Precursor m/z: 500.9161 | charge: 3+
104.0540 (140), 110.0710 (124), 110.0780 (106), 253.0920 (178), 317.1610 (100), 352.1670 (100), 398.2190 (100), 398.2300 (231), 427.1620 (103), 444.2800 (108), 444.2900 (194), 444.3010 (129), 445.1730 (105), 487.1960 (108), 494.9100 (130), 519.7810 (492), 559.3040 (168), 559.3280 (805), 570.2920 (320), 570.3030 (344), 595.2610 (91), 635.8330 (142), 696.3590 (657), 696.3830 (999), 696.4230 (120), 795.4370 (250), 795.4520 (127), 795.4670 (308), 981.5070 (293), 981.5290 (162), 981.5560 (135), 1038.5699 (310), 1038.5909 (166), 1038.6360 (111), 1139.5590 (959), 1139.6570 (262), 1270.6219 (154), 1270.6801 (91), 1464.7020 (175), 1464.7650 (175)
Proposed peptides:
1. ETMTGWVHDVLGR	99%
Modified residues: none
Chemical formula: C65H101N19O20S
Mass error: +4.9 ppm
Intensity explained: 48%
Bond coverage: 8 of 12
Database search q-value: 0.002
Protein match: Dipeptidyl peptidase 1 (CTSC, P53634)
Measured neutral mass: 1499.726 Da
Order not fixed by the main ion series: E1-T2, V10-R13
Fragment annotation: 104.0540 is immonium M, 110.0710 is immonium H, 253.0920 is HD internal, 352.1670 is VHD internal, 398.2300 is y7 2+, 444.2900 is y4, 445.1730 is b4-H2O, 494.9100 is prec-H2O 3+, 519.7810 is y9 2+, 559.3280 is y5, 570.3030 is y10 2+, 635.8330 is y11 2+, 696.3830 is y6, 795.4520 is y7, 981.5290 is y8, 1038.5699 is y9, 1270.6219 is y11

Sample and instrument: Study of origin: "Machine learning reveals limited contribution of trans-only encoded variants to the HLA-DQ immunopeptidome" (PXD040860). The sample analysed here came from Homo sapiens. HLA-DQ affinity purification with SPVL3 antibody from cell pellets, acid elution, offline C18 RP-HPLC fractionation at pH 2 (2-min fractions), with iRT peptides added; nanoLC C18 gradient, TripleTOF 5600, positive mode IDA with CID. The workflow contained no protease digestion step. MS instrument: TripleTOF 5600.